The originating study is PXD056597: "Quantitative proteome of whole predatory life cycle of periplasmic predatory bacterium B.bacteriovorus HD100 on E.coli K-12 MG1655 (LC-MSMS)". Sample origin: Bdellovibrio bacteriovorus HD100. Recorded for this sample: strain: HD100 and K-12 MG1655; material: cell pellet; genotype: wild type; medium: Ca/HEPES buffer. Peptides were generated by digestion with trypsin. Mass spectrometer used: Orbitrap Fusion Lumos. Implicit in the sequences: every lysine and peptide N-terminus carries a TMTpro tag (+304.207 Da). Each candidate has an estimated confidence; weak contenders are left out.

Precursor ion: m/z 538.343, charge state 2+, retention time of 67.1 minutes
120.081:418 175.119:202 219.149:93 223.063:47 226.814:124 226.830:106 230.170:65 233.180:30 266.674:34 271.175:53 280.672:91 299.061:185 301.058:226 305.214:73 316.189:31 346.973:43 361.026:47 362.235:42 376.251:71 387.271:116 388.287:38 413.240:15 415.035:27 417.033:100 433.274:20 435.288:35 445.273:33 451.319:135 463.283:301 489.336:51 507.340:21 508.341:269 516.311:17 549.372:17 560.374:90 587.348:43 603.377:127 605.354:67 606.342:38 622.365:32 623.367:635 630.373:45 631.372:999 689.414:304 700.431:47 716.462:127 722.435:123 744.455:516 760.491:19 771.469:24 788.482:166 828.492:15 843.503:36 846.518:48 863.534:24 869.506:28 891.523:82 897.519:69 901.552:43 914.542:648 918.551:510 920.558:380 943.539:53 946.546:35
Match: ALAEVLR, 90%
Modifications: only the fixed ones; Elemental formula: C42[13C]7H87N11[15N]2O13; Theoretical neutral mass: 1074.6722 Da; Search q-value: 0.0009; From protein: Aspartate aminotransferase (aspC, Q6MQ59); Location: 188-194; Species: Bdellovibrio bacteriovorus; Residues the ladder does not order: none
Marked peaks: y1 at 175.119, y3 at 387.271, y4 at 516.311, y5 at 587.348, y6 at 700.431, b1 at 376.251, b2 at 489.336, b3 at 560.374, b4 at 689.414, b5 at 788.482, y2-NH3 at 271.175, a5 at 760.491, cleaved tag at 305.214